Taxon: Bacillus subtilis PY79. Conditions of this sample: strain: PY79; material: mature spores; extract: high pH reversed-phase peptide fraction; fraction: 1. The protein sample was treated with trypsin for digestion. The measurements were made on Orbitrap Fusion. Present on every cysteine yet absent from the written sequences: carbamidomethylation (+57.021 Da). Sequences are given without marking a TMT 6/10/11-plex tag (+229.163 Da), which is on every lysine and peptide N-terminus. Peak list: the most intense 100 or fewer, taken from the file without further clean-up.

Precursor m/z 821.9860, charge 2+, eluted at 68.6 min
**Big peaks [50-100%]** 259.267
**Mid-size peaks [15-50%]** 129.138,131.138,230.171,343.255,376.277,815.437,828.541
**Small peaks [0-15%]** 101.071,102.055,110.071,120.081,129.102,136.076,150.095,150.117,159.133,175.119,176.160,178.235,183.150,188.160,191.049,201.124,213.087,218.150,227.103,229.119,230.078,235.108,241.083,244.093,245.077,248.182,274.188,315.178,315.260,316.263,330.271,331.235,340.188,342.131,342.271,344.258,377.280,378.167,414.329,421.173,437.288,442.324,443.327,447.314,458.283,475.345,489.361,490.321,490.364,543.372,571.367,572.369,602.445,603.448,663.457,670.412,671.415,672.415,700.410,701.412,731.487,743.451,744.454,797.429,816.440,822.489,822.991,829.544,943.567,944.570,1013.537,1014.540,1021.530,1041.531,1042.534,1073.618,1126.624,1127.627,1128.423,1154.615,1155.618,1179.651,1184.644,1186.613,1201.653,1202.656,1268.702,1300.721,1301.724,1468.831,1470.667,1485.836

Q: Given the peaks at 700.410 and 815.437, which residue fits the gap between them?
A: The distance between the peaks is 115.027, which fits the residue mass of aspartate (D), 115.027.

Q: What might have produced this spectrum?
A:
#1 LVEEDPELLK (very strong, 99%)

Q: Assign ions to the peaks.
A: 129.138: reporter, 230.171: intact tag, 131.138: reporter, 815.437: b(5), 828.541: y(5), 376.277: y(1), 343.255: b(1), 315.260: a(1), 816.440: b(5) 13C, 829.544: y(5) 13C, 489.361: y(2), 442.324: b(2), 571.367: b(3), 602.445: y(3), 700.410: b(4), 1041.531: b(7), 340.188: int. PEL, 1042.534: b(7) 13C, 672.415: a(4), 227.103: int. PE, 414.329: a(2), 1154.615: b(8), 1155.618: b(8) 13C, 572.369: b(3) 13C, 1013.537: a(7), 543.372: a(3), 943.567: y(6), 201.124: int. VE-CO, 731.487: y(4), 229.119: int. VE, 1202.656: y(8) 13C, 1126.624: a(8), 797.429: b(5)-H2O, 443.327: b(2) 13C, 245.077: int. ED, 1300.721: y(9), 102.055: immonium E, 344.258: b(1) 13C, 342.131: int. EDP, 213.087: int. DP, 603.448: y(3) 13C, 1201.653: y(8), 944.570: y(6) 13C, 377.280: y(1) 13C, 701.412: b(4) 13C, 1014.540: a(7) 13C, 490.364: y(2) 13C, 1127.627: a(8) 13C, 316.263: a(1) 13C